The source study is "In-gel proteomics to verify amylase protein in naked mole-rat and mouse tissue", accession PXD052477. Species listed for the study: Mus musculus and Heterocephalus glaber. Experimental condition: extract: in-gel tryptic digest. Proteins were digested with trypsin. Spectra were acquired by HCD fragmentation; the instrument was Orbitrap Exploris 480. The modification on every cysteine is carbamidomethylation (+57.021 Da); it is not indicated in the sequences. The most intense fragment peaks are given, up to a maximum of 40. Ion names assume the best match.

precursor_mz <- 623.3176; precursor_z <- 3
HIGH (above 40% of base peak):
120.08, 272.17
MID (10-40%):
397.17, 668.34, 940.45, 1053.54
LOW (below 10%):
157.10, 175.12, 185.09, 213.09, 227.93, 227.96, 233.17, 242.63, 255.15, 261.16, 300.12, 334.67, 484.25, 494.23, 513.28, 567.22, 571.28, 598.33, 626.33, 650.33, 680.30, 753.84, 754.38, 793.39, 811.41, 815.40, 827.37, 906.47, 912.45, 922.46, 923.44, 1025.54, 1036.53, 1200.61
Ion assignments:
| m/z | ion |
|---|---|
| 120.08 | imm F |
| 157.10 | PS-CO internal |
| 175.12 | y1 |
| 185.09 | PS internal |
| 213.09 | PD internal |
| 233.17 | a2 |
| 242.63 | y4²⁺ |
| 255.15 | y2-NH3 |
| 261.16 | b2 |
| 272.17 | y2 |
| 300.12 | SPD internal |
| 334.67 | y6²⁺ |
| 397.17 | PSPD internal |
| 484.25 | y4 |
| 494.23 | LDHQ internal |
| 571.28 | y5 |
| 598.33 | a5 |
| 626.33 | b5 |
| 650.33 | y6-H2O |
| 668.34 | y6 |
| 754.38 | b6 |
| 811.41 | b7 |
| 815.40 | y7 |
| 912.45 | a8 |
| 940.45 | b8 |
| 1025.54 | a9 |
| 1053.54 | b9 |
| 1200.61 | b10 |
Interpretation: FLLDHQGELFPSPDPR - 0.99
PTMs: none; Theoretical neutral mass: 1866.9264 Da; Cleavages seen: 11 of 15; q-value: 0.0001; Observed mass: 1866.931 Da; Order not shown by the fragments: F1-L2, L3-H5, P13-D14